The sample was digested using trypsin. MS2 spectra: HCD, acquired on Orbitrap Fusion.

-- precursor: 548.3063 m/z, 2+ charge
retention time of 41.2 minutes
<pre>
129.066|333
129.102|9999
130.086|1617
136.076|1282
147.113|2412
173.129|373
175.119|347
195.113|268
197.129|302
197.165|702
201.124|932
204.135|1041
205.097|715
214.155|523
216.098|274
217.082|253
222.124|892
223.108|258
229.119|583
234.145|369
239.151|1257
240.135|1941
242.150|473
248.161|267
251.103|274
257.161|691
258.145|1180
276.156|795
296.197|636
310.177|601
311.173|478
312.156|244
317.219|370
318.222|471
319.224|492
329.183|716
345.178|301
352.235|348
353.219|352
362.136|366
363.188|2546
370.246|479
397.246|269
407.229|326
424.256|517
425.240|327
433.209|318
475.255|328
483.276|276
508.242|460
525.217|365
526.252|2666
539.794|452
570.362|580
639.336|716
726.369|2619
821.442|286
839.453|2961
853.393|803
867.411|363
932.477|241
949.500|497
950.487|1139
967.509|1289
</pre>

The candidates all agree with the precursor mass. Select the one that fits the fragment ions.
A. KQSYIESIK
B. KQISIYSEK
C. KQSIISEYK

Choose B, KQISIYSEK.

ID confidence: 99%
Annotated peaks: 129.10 (y1-18), 130.09 (y1-17), 136.08 (imm(Y)), 147.11 (y1), 173.13 (IS-28 internal), 201.12 (IS internal), 214.16 (QI-28 internal), 217.08 (SE internal), 223.11 (YS-28 internal), 239.15 (b2-18), 240.14 (b2-17), 242.15 (QI internal), 251.10 (YS internal), 257.16 (b2), 258.15 (y2-18), 276.16 (y2), 311.17 (QIS-18 internal), 329.18 (QIS internal), 345.18 (y3-18), 352.24 (b3-18), 353.22 (b3-17), 363.19 (y3), 370.25 (b3), 475.26 (b8^2), 508.24 (y4-18), 526.25 (y4), 539.79 (p-17^2), 570.36 (b5), 639.34 (y5), 726.37 (y6), 821.44 (y7-18), 839.45 (y7), 932.48 (b8-17), 949.50 (b8), 950.49 (y8-17), 967.51 (y8)